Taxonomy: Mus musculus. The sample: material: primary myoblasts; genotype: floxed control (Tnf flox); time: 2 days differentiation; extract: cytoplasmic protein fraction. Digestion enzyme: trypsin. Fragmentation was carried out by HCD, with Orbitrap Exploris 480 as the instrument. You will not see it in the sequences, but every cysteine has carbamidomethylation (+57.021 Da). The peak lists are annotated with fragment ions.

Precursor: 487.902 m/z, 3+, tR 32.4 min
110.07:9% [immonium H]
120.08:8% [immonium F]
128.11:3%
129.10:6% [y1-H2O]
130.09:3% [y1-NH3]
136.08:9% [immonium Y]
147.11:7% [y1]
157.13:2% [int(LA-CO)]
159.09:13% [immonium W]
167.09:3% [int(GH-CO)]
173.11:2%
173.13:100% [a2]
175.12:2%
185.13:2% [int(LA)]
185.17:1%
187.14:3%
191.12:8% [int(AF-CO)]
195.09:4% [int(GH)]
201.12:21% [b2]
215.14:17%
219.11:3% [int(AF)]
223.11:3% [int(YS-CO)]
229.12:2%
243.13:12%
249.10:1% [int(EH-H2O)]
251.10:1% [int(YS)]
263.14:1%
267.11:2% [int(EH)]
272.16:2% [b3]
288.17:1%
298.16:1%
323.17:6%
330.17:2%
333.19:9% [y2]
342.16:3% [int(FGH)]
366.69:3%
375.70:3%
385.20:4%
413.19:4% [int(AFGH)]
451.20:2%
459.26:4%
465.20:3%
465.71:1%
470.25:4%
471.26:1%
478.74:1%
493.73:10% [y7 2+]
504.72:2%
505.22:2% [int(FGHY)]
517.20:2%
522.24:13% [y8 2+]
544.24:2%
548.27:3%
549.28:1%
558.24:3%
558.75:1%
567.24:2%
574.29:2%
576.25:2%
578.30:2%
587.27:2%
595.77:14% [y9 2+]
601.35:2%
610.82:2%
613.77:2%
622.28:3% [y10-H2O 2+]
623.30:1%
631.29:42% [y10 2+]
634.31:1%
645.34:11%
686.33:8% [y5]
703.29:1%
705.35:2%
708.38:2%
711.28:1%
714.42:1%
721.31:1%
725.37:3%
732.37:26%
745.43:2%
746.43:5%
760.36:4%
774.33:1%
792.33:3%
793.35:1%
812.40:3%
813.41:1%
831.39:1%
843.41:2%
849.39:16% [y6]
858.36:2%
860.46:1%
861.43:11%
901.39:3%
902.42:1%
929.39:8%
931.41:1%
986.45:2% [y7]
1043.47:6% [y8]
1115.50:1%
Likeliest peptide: SLAFGHYSEHWK
Est. probability: 99%
Modifications: none; Elemental formula: C69H92N18O18; Calculated monoisotopic mass: 1460.6837 Da; Share of listed intensity explained: 61%; Bond coverage: 8 of 11; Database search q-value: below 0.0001; Taxon: Mus musculus; Residues the ladder does not order: S1-L2, S8-H10